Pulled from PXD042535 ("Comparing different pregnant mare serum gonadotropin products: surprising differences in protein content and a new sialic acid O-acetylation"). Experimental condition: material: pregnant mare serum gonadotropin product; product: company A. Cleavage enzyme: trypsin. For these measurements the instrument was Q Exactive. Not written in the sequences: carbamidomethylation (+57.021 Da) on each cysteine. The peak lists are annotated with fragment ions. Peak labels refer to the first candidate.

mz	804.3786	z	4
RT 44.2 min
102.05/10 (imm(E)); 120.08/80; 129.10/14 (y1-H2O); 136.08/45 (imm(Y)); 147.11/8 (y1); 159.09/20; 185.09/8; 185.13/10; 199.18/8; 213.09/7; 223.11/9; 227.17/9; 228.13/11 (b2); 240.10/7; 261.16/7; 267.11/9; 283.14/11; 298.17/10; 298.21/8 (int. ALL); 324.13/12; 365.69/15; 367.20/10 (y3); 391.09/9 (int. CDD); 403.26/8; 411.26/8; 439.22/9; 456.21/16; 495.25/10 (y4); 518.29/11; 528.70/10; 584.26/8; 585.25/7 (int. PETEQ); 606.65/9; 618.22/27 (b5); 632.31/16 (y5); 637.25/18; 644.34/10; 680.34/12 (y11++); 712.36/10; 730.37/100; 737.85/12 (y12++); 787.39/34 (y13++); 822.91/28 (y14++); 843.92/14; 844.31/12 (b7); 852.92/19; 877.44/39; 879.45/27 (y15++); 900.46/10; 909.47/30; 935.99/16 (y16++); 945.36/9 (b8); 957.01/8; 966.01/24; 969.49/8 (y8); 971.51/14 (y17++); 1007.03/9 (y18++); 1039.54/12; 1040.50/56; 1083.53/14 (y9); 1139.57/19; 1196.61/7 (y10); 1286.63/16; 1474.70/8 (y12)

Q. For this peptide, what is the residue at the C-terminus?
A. Lysine, i.e. K.

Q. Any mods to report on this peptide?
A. No, none to report.

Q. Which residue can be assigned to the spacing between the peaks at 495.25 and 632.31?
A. The observed gap, 137.06, agrees with the residue mass of histidine (H), 137.06.

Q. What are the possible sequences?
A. LNCDDPETEQAALLAVDYINSHIHQGYK
Probability: 99%

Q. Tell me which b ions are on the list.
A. b2, b5, b7 and b8.

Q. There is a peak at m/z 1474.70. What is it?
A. For m/z 1474.70, the assignment is y12: the last 12 residues (DYINSHIHQGYK), charge 1+.

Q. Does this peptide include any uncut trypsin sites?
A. No, none.